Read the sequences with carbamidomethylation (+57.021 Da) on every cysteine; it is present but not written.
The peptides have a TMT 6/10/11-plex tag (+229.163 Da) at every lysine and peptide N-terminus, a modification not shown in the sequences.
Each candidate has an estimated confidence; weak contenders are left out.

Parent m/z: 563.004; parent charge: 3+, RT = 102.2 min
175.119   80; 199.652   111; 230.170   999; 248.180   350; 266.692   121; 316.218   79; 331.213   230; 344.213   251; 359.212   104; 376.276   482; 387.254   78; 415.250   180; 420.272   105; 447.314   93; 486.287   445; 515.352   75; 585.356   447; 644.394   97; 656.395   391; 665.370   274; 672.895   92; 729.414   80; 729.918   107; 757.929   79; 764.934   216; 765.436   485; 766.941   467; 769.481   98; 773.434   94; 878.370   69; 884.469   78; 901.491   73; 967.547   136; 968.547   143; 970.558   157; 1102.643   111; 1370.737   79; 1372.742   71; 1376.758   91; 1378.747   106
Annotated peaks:
* 376.276 = y1
* 266.692 = y2++
* 331.213 = y3++
* 1102.643 = y7
* 344.213 = b1
* 415.250 = b2
* 486.287 = b3
* 585.356 = b4
* 656.395 = b5
* 769.481 = b6
* 515.352 = y2-NH3
* 644.394 = y3-NH3
* 773.434 = y4-NH3
* 901.491 = y5-NH3
* 316.218 = a1
* 387.254 = a2
* 230.170 = tag ion
Proposed sequence: NAAVALQEERK
Match confidence: 0.99
Modified residues: only the fixed ones | Intensity explained: 54% | Bonds covered: 9 of 10 | Protein match: Isobutyryl-CoA dehydrogenase, mitochondrial (ACAD8, Q9UKU7) | Location: 335-345 | Order taken from the database: Q7-E8

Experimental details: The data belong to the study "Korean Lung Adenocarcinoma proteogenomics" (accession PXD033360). This sample is of Homo sapiens origin. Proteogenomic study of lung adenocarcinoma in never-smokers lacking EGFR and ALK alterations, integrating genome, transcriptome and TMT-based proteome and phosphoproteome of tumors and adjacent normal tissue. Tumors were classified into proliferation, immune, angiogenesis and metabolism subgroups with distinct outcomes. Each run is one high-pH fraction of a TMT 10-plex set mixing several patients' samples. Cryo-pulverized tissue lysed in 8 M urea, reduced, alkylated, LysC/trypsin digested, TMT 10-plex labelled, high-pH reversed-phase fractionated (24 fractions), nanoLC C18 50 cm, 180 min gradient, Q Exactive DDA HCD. Conditions of this sample: material: lung tissue; clinical group: never-smoker lung adenocarcinoma without EGFR or ALK alteration; extract: tryptic peptides, high-pH reversed-phase fraction, global proteome; fraction: 13. Digestion of the proteins employed trypsin. MS/MS on Q Exactive, fragmentation by HCD.